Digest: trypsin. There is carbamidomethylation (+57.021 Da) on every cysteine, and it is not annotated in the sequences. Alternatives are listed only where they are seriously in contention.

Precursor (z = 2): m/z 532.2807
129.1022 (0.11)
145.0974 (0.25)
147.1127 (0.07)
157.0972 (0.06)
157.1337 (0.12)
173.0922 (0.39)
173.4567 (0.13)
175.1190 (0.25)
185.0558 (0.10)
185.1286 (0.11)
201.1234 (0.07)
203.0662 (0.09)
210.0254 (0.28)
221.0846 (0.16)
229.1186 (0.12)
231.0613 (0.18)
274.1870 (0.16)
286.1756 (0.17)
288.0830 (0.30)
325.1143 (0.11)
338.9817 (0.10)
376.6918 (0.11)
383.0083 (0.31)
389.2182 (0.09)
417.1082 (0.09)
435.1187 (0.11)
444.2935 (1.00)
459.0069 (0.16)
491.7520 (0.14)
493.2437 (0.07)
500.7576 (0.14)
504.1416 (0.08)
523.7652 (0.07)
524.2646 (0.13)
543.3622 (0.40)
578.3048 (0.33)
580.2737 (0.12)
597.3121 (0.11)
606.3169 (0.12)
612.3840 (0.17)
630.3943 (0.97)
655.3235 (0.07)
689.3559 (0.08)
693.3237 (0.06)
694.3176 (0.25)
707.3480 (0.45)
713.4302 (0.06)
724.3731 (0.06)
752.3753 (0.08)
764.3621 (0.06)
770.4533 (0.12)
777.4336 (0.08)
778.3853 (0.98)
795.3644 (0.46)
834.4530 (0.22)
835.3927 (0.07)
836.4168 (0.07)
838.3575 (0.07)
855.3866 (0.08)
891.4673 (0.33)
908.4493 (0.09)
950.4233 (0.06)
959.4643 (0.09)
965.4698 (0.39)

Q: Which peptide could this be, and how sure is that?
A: TAIAEGQFAR (confidence 0.99)

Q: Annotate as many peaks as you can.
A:
145.0974: a2
173.0922: b2
175.1190: y1
286.1756: b3
523.7652: precursor-NH3++
578.3048: y5
707.3480: y6
778.3853: y7
891.4673: y8

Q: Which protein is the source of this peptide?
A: DNA-directed RNA polymerase subunit beta' (rpoC, Q3ZX00), residues 703 to 712.

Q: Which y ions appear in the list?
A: y1, y5, y6, y7 and y8.

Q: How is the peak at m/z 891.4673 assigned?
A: At m/z 891.4673 the ion is y8, which denotes the last 8 residues (IAEGQFAR), charge 1+.

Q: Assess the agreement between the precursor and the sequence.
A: From the calculated m/z, 532.2802, an error of +1.0 ppm follows.